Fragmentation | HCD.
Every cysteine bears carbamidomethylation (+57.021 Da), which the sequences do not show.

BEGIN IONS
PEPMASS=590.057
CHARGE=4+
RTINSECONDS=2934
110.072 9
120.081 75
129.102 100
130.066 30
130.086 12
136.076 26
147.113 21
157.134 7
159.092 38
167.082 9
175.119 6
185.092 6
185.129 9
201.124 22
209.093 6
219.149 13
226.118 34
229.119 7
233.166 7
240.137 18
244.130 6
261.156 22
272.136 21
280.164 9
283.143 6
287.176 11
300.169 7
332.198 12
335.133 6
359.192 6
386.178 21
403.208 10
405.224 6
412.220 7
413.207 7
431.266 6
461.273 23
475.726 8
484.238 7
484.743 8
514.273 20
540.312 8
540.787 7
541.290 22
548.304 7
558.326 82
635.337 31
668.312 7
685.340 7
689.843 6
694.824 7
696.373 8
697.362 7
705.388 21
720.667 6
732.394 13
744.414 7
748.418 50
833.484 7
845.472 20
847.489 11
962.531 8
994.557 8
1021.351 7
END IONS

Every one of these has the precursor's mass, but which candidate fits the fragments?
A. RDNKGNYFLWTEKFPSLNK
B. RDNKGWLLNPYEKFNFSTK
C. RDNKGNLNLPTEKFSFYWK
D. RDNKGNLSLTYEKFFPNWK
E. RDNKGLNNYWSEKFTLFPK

Candidate A, RDNKGNYFLWTEKFPSLNK. b and y ion matches: 12 for A, 4 for B, 6 for C, 6 for D and 4 for E.

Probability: 99%
Ion assignments: imm F 120.08, y1-H2O 129.10, y1-NH3 130.09, imm Y 136.08, y1 147.11, imm W 159.09, int(PS-H2O) 167.08, int(PS) 185.09, int(SL) 201.12, b6³⁺ 229.12, y2-NH3 244.13, y2 261.16, b2 272.14, int(LW) 300.17, int(GNY) 335.13, int(TEK) 359.19, b3 386.18, int(PSLN) 412.22, y4 461.27, b4 514.27, y5-H2O 540.31, y5 558.33, b6-NH3 668.31, b6 685.34, y6 705.39, y7 833.48, y8 962.53